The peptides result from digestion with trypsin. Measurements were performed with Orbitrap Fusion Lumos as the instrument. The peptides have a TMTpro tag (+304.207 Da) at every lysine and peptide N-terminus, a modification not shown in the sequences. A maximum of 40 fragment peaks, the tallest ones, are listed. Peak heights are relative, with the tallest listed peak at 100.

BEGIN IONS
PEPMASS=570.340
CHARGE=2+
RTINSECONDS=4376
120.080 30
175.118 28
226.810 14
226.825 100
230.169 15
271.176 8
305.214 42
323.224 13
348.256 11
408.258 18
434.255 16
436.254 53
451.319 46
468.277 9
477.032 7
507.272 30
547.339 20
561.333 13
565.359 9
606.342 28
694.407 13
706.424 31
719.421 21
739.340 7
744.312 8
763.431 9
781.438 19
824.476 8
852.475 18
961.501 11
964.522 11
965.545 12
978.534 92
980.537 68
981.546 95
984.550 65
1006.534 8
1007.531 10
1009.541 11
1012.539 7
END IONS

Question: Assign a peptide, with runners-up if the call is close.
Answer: ELFSALR
Confidence: confident, 98%
Other possibilities: none

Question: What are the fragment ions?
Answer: {"imm(F)": 120.08, "y1": 175.12, "y2-NH3": 271.18, "intact tag": 305.21, "b1": 434.26, "b2": 547.34, "precursor-H2O(2+)": 561.33, "b3": 694.41, "y6": 706.42, "b4-H2O": 763.43, "b4": 781.44, "a5": 824.48, "b5": 852.48}

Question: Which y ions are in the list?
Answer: y1 and y6.